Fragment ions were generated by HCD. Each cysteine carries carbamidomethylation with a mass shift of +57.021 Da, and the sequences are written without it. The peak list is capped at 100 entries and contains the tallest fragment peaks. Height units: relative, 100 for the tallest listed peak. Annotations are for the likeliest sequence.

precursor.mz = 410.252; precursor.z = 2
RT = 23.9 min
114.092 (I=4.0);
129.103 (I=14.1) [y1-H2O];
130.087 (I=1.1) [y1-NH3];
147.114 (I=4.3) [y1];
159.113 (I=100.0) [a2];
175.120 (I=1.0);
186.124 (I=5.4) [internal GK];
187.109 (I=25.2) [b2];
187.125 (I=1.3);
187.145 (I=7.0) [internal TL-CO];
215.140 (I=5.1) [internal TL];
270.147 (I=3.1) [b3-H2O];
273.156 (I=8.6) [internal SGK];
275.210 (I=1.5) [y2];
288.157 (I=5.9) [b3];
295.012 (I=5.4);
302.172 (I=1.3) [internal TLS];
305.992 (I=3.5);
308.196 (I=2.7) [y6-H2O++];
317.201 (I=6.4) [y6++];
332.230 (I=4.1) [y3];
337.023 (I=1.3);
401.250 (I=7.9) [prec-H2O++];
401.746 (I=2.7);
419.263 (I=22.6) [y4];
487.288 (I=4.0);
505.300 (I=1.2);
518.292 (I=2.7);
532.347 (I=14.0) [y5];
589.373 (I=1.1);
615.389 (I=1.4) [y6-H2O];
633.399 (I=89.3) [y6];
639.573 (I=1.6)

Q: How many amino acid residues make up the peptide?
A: Its length is 8 residues.

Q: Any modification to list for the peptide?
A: Modifications to report: none.

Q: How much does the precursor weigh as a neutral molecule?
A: First m/z − 1.00728, then × 2: 818.489 Da.

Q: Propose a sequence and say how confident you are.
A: SVTLSGKK (firm, 99%)

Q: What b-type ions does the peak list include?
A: b2 and b3.